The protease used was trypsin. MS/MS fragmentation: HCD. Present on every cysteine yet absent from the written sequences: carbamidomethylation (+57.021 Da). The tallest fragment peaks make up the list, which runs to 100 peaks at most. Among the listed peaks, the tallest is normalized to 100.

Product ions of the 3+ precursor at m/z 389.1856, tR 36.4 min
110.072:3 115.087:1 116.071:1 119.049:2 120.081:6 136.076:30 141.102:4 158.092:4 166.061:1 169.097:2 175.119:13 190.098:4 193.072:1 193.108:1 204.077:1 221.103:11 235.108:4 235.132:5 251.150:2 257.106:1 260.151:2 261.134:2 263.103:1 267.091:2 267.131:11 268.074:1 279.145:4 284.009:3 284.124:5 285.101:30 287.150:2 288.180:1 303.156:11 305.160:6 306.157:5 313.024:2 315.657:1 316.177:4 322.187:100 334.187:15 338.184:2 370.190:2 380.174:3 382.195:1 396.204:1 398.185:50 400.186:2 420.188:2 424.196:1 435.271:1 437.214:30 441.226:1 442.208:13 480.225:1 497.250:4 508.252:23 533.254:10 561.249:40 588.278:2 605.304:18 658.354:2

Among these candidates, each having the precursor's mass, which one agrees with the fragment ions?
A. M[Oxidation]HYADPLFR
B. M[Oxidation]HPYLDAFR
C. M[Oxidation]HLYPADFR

M[Oxidation]HLYPADFR, choice C. Matched b and y ions by option: 5 for A, 5 for B and 10 for C.

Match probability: 99%
Interpreted peaks: 110.072: imm. H; 120.081: imm. F; 136.076: imm. Y; 141.102: internal-PA-CO; 158.092: y_1-NH3; 169.097: internal-PA; 175.119: y_1; 221.103: b_2-CH4SO; 235.108: internal-DF-CO; 251.150: internal-HL; 257.106: a_2; 263.103: internal-DF; 267.091: b_2-H2O; 284.124: internal-PAD; 285.101: b_2; 303.156: y_5++; 305.160: y_2-NH3; 322.187: y_2; 334.187: b_3-CH4SO; 370.190: a_3; 380.174: b_3-H2O; 398.185: b_3; 420.188: y_3-NH3; 437.214: y_3; 441.226: y_7++; 497.250: b_4-CH4SO; 508.252: y_4; 533.254: a_4; 561.249: b_4; 588.278: y_5-NH3; 605.304: y_5